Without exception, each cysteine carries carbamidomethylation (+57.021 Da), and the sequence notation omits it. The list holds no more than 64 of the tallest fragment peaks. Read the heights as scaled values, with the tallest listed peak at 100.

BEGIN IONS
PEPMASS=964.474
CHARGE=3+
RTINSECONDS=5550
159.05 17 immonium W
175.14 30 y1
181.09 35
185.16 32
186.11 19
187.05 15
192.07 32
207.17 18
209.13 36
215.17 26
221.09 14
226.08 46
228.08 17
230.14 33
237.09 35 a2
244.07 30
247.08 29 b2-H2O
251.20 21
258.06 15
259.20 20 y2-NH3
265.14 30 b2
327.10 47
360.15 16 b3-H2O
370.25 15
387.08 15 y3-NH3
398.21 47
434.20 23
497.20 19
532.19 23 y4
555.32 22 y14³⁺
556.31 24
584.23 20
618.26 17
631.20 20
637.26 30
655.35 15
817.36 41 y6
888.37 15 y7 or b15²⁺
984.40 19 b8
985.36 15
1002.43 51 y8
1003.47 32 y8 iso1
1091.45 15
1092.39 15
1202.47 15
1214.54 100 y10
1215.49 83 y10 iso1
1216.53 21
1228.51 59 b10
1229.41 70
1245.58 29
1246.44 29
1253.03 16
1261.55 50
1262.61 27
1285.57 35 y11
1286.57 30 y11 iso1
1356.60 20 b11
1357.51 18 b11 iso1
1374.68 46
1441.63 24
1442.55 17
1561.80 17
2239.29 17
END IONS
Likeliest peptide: YTITFSRDEDKLHAPDNAWVQQTR (confident)
Mods: none; Molecular formula: C127H191N37O41; Calculated monoisotopic mass: 2890.3998 Da; Intensity explained: 40%; Protein match: Glucans biosynthesis protein G (mdoG, P67556); Protein positions: 383-406; Organism: Escherichia coli; Observed mass: 2890.400 Da

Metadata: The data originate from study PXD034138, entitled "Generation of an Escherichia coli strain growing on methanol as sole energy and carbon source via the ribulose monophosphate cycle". The sample is from Escherichia coli. Sample details: material: cells. Protease used: trypsin. Tandem mass spectra were obtained on Orbitrap Fusion Lumos. Fragment m/z values are accurate only to about 0.5.